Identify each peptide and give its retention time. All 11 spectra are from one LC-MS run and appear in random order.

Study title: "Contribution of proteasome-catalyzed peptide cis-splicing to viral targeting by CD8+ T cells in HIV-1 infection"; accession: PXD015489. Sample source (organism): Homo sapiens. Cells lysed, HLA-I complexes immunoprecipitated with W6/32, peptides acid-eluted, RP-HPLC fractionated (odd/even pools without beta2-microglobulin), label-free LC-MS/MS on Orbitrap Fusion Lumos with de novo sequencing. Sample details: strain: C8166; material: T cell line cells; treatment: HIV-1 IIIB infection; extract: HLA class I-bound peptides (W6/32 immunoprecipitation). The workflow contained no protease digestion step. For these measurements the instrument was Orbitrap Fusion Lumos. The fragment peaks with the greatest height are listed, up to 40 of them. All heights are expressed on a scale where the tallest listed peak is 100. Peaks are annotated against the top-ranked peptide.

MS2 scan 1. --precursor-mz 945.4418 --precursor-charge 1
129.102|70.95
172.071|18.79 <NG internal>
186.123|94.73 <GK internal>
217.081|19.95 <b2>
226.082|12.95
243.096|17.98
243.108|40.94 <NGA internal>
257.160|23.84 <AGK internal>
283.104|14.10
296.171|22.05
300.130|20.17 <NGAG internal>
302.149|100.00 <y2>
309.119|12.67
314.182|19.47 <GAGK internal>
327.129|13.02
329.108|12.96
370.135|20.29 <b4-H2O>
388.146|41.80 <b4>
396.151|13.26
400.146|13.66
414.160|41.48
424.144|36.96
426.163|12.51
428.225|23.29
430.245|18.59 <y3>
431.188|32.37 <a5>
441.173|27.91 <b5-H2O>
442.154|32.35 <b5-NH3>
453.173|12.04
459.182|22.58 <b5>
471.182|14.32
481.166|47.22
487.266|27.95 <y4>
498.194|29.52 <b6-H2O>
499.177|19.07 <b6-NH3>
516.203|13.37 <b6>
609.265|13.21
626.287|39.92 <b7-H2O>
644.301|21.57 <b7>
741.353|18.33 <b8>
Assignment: SENGAGKPW
Conf.: 99%
Retention time: 28.6 min

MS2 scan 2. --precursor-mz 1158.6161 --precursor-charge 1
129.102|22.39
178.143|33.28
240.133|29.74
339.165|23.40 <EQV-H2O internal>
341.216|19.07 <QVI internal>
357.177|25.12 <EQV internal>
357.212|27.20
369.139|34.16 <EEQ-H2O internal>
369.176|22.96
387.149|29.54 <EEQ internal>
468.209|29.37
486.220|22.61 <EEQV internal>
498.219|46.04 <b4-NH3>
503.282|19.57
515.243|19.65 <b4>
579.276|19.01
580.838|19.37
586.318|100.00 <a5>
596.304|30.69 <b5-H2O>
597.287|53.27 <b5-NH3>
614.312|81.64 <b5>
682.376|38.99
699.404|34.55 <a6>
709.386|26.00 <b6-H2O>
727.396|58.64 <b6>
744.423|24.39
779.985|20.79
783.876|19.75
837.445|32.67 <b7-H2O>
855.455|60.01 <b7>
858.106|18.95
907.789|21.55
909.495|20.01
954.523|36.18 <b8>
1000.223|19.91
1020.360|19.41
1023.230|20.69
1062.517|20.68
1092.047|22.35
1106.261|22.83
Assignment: KEEQVIQVW
Conf.: 99%
Retention time: 52.9 min

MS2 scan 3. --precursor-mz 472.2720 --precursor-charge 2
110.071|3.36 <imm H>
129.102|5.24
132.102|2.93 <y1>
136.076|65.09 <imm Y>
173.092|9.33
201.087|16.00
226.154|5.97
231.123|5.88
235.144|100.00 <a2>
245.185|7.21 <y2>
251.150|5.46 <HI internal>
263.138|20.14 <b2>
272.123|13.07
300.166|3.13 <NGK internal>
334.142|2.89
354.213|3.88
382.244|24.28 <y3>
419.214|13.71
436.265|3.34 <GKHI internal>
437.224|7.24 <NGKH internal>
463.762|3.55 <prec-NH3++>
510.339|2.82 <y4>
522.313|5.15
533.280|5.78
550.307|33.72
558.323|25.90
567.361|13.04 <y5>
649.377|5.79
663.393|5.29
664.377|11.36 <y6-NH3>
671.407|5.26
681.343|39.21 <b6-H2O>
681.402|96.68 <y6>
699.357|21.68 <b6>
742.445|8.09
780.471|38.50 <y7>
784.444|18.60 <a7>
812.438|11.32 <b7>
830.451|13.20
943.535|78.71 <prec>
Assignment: YVNGKHIL
Conf.: 99%
Apparently also in the isolation window: AEALPKQSV (2+), giving 201.087: b2; 272.123: b3; 558.323: y5; 671.407: y6; 742.445: y7
Retention time: 28.3 min

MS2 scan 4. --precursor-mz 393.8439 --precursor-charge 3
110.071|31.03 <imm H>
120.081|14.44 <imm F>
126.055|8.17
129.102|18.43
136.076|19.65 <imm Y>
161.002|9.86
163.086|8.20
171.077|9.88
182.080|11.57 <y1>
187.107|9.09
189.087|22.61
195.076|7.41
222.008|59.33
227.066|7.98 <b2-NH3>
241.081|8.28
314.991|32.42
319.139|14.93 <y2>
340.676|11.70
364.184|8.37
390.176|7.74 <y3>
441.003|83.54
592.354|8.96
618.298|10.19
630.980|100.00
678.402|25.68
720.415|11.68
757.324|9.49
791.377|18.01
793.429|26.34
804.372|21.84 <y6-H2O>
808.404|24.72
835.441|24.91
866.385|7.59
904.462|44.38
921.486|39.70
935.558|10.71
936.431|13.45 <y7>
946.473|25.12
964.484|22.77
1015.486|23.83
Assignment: NENERFAHY
Conf.: 99%
Retention time: 26.9 min

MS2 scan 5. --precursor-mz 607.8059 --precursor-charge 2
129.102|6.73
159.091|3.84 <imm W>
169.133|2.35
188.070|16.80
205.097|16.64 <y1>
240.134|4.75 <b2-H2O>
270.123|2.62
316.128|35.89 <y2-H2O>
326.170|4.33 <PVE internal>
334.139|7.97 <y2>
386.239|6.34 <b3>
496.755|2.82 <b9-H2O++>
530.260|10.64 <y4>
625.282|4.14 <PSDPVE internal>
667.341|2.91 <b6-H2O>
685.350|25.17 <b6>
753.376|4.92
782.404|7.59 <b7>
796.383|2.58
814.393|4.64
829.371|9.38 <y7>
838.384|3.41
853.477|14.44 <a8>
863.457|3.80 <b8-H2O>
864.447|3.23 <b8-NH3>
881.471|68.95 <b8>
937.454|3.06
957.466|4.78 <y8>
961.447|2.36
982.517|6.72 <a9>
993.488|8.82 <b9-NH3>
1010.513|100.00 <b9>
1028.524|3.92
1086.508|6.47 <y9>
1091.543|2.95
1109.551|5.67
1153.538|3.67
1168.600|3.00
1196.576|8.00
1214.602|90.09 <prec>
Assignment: KEKPSDPVEW
Conf.: 99%
Retention time: 32.9 min

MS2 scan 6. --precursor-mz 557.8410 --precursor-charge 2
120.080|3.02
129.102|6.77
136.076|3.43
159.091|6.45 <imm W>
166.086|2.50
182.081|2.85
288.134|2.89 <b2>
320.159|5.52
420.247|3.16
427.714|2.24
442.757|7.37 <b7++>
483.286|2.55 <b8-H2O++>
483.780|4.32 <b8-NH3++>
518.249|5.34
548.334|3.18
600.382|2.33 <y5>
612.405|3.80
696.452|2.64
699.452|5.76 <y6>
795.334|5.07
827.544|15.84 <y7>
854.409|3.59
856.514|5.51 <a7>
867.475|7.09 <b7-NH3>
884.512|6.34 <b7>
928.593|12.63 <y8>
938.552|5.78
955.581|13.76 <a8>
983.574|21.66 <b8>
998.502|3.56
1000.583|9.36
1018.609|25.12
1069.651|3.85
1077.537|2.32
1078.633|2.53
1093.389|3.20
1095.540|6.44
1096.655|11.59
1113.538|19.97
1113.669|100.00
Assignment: WTKVRNVVL
Conf.: 99%
Retention time: 37.7 min

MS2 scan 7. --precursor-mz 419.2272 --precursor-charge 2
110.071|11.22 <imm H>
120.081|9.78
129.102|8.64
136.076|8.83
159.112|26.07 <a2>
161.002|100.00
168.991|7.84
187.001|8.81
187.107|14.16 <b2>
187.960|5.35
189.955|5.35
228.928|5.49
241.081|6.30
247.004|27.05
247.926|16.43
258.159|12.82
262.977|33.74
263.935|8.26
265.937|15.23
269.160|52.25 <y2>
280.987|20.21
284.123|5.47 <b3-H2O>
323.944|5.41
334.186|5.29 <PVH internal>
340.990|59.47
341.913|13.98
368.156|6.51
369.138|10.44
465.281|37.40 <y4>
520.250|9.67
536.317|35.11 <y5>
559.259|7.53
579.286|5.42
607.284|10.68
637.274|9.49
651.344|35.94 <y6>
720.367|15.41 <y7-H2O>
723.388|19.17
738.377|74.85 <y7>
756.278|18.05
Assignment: VSDAPVHI
Conf.: 99%
Retention time: 35.4 min

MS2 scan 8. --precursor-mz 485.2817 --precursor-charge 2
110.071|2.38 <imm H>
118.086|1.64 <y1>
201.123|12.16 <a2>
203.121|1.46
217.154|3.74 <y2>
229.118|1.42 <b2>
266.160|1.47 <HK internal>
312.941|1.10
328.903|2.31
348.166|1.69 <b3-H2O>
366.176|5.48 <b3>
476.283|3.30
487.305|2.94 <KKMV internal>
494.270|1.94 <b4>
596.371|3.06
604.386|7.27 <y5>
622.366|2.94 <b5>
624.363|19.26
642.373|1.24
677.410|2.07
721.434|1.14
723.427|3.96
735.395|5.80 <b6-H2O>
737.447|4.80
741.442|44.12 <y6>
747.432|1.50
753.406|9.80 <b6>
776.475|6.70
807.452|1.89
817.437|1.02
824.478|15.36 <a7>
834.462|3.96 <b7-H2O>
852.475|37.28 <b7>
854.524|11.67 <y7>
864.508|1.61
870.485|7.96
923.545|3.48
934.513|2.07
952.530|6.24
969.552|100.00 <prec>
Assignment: DIHKKMVV
Conf.: 99%
Retention time: 25.6 min

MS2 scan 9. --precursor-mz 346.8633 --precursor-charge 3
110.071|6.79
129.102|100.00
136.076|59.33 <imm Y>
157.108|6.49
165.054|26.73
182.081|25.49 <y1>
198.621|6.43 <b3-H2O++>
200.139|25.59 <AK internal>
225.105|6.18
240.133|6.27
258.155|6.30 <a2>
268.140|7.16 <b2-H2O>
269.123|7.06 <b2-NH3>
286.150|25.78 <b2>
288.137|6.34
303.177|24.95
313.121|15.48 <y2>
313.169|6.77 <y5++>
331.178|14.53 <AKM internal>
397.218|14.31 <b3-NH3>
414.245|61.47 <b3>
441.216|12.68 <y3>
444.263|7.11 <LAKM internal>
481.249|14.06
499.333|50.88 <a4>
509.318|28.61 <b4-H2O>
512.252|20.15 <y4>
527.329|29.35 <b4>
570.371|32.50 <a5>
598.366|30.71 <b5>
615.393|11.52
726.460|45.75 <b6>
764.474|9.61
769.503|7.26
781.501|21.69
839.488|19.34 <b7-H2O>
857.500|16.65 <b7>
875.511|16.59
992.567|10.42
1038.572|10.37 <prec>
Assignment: REKLAKMY
Conf.: 99%
Retention time: 25.8 min

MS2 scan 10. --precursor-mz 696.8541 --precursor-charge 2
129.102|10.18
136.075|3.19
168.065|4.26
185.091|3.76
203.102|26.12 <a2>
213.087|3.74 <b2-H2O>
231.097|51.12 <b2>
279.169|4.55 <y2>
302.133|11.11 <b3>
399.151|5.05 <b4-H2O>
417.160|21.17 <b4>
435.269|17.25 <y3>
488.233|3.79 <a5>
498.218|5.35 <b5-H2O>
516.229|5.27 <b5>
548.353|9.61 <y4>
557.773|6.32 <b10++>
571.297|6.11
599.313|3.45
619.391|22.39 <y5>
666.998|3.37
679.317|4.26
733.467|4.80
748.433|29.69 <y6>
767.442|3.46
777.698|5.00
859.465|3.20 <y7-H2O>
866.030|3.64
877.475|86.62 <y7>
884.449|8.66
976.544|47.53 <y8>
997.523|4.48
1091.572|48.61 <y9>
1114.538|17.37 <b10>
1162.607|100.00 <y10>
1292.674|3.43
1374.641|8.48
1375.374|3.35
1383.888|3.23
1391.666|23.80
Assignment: TEADVEEALRLF
Conf.: 99%
Retention time: 80.6 min

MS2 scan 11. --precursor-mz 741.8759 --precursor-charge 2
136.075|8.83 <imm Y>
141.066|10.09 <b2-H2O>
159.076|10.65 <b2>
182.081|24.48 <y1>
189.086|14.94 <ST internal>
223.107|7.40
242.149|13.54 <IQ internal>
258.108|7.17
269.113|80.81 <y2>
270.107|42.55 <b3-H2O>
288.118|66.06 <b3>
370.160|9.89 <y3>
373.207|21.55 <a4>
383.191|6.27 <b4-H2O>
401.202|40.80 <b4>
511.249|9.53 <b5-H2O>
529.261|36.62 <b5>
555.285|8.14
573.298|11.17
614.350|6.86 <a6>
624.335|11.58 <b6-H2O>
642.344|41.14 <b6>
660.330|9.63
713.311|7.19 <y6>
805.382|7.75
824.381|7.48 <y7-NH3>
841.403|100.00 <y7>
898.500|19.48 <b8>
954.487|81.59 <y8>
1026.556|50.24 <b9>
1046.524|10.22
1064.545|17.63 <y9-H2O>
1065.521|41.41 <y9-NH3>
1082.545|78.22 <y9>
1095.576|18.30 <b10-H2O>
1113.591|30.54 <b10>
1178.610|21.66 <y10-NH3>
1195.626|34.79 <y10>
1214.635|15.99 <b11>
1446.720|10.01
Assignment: ASEIQIKQQSTSY
Conf.: 99%
Retention time: 33.8 min